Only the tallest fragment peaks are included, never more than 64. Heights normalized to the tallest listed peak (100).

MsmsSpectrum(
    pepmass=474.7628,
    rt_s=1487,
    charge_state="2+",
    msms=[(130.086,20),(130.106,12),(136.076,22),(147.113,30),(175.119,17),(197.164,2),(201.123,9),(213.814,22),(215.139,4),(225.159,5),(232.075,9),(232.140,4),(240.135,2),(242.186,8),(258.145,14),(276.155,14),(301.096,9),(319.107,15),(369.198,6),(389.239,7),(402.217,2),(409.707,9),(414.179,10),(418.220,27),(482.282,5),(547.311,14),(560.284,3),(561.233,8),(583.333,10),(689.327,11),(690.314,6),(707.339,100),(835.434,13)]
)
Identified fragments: y(1)-NH3 (130.086) | y(1) (147.113) | int(SL) (201.123) | b(2)-NH3 (225.159) | int(C[+57.0215]A) (232.075) | b(2) (242.186) | y(2)-H2O (258.145) | y(2) (276.155) | int(C[+57.0215]AS-H2O) (301.096) | int(C[+57.0215]AS) (319.107) | y(3) (389.239) | b(3) (402.217) | y(7)-NH3++ (409.707) | y(7)++ (418.220) | y(5) (547.311) | b(5) (560.284) | y(6)-H2O (689.327) | y(6)-NH3 (690.314) | y(6) (707.339) | y(7) (835.434)
Candidate sequences:
  LKC[+57.0215]ASLQ[+0.9840]K (confidence 99%)
Mods: carbamidomethylation on C3 and deamidation on Q7
Formula: C40H73N11O13S
Theoretical neutral mass: 947.5110 Da
Backbone bonds with an ion: 6 of 7
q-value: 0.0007
Source protein: Albumin (ALB, P02768)
Residues: 222-229
Species: Homo sapiens
Neutral mass: 947.511 Da
Order not shown by the fragments: A4-S5

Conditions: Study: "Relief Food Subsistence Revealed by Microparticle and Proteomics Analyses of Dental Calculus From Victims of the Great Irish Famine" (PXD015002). The material is from Homo sapiens. Sample conditions: material: dental calculus (archaeological). Protease: trypsin. MS instrument: Q Exactive.